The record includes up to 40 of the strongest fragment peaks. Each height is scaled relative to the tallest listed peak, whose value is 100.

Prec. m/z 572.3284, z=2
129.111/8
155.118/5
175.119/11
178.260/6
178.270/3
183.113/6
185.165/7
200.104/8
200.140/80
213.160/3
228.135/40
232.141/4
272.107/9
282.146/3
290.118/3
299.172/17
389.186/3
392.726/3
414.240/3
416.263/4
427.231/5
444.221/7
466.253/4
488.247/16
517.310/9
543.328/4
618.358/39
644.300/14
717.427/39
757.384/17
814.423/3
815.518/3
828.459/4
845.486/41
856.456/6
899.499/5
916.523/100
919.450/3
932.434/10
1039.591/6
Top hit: NIAQVTTAVAR
Match probability: 0.99
Could also be: none close
Calculated mass: 1142.6408 Da
Precursor error: +1.3 ppm
Matched intensity: 73%
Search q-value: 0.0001
Taxon: Rhizobium etli
Measured neutral mass: 1142.642 Da
Interpreted peaks:
129.111/8 = ?
155.118/5 = ?
175.119/11 = y1
178.260/6 = ?
178.270/3 = ?
183.113/6 = ?
185.165/7 = ?
200.104/8 = int(AQ)
200.140/80 = a2
213.160/3 = ?
228.135/40 = b2
232.141/4 = ?
272.107/9 = ?
282.146/3 = b3-NH3
290.118/3 = ?
299.172/17 = b3
389.186/3 = ?
392.726/3 = ?
414.240/3 = y8-H2O 2+
416.263/4 = y4
427.231/5 = b4
444.221/7 = ?
466.253/4 = ?
488.247/16 = ?
517.310/9 = y5
543.328/4 = ?
618.358/39 = y6
644.300/14 = ?
717.427/39 = y7
757.384/17 = ?
814.423/3 = ?
815.518/3 = ?
828.459/4 = y8-NH3
845.486/41 = y8
856.456/6 = ?
899.499/5 = y9-NH3
916.523/100 = y9
919.450/3 = ?
932.434/10 = ?
1039.591/6 = ?
Likely co-fragmented peptide: GTMVLAEPDGR (2+), giving y2 (232.14); b3 (290.12); b4 (389.19); y4 (444.22); y6 (644.30); y7 (757.38); y8 (856.46)

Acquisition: Sample origin: Rhizobium etli CFN 42. Experimental condition: strain: CFN42; material: free-living cells; setting: free-living culture; time: 6 h growth; medium: minimal medium with ammonium chloride and succinate. Proteins were cut into peptides with trypsin. Acquisition details: instrument LTQ, fragmentation HCD.